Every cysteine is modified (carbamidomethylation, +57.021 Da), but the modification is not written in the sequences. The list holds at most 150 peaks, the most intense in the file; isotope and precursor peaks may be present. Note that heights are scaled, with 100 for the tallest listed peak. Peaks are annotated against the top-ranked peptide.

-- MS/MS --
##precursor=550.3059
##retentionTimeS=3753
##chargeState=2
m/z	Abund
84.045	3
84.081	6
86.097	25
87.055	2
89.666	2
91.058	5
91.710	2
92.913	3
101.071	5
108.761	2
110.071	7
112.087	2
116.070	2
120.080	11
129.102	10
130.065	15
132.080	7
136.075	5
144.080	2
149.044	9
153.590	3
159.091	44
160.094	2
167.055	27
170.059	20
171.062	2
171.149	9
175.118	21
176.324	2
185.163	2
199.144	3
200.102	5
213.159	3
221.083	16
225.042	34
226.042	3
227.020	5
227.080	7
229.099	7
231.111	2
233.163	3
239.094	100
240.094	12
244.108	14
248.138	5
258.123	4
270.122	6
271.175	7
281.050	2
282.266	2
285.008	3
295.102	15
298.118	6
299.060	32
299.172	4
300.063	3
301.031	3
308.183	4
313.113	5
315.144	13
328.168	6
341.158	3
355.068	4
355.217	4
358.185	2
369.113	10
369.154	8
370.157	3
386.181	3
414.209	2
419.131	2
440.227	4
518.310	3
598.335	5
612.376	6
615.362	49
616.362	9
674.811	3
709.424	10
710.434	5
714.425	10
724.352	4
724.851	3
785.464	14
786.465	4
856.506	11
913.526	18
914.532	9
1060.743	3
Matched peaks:
immonium L/I: 86.10
immonium R-17: 112.09
immonium W: 159.09
immonium W isotope: 160.09
y1: 175.12
internal GAA: 200.10
b2: 244.11
y2-17: 271.18
internal GAAV: 299.17
y5^2: 308.18
b3: 315.14
internal VPM: 328.17
a4: 358.19
b4: 386.18
y4: 518.31
y5-17: 598.34
y5: 615.36
y5 isotope: 616.36
y6: 714.43
y7: 785.46
y7 isotope: 786.47
y8: 856.51
y9: 913.53
y9 isotope: 914.53
Proposed sequence: WGAAVPMVIR [confident]
Elemental formula: C51H82N14O11S
Monoisotopic mass: 1098.6008 Da
Cleavages seen: 7 of 9
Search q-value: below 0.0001
Measured neutral mass: 1098.597 Da

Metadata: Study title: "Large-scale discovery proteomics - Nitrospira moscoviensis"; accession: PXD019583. Source species: Nitrospira moscoviensis. Sample conditions: run type: fraction series; strain: M-1; genome: NZ_CP011801.1; material: cells; medium: NOB mineral salts medium with nitrite; setting: membrane bioreactor, steady state; extract: soluble protein fraction, high pH reversed-phase fractionated; fraction: high pH fraction 8. Enzymatic digestion was performed using trypsin. For these measurements the instrument was Q Exactive.